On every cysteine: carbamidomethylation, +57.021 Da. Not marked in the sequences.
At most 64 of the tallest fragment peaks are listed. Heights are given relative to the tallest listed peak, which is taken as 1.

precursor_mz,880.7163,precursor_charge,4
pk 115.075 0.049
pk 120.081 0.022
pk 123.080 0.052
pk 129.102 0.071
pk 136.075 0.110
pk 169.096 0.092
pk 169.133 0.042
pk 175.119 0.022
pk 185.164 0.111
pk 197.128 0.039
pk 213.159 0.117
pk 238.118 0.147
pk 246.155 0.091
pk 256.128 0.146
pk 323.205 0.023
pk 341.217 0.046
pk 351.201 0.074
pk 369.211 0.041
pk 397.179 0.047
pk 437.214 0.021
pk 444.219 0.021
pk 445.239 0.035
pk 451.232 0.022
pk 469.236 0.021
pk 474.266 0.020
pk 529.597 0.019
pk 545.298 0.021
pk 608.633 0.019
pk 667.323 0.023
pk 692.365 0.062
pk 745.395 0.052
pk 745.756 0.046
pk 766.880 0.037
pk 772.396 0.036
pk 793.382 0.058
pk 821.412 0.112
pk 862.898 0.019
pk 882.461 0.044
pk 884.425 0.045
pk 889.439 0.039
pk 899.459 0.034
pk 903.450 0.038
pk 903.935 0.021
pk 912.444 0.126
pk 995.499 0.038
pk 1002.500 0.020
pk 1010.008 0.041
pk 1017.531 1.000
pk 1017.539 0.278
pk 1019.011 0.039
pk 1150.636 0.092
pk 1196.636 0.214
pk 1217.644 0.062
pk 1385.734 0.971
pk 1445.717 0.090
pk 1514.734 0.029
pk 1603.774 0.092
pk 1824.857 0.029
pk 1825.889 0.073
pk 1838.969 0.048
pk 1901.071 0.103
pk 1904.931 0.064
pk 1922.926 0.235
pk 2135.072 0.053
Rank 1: VLPTYDASKVTASGPGLSAYGVPASLPVEFAIDAR - very likely
PTMs: none | Share of listed intensity explained: 42% | Backbone bonds with an ion: 10 of 34 | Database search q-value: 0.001 | Source protein: Filamin-B (Flnb, Q80X90) | Observed mass: 3518.836 Da | Order not fixed by the main ion series: V1-L2, P3-V22, P23-A24, S25-L26, P27-V28, I32-D33
Annotation: 175.12 is y1 +R | 246.16 is y2 +A | 474.27 is y4 +ID | 545.30 is y5 +A | 692.37 is y6 +F | 821.41 is y7 +E | 1017.54 is y9 +PV | 1217.64 is y11 +SL | 1385.73 is y13 +PA | 213.16 is b2 +VL | 2135.07 is b22 | 903.45 is y8-NH3 | 899.46 is b19-H2O++ | 1010.01 is b21-NH3++ | 185.16 is a2 | 238.12 is PAS-H2O internal | 256.13 is PAS internal | 369.21 is PASL internal | 120.08 is imm. F | 136.08 is imm. Y

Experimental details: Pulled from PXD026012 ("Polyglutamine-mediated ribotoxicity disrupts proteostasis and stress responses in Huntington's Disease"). The study's record names Homo sapiens and Mus musculus. Sample details: method: HCD, Orbitrap MS/MS peak list (MaxQuant). Proteins were digested with trypsin. Note that fragments of known charge are reported as if singly charged.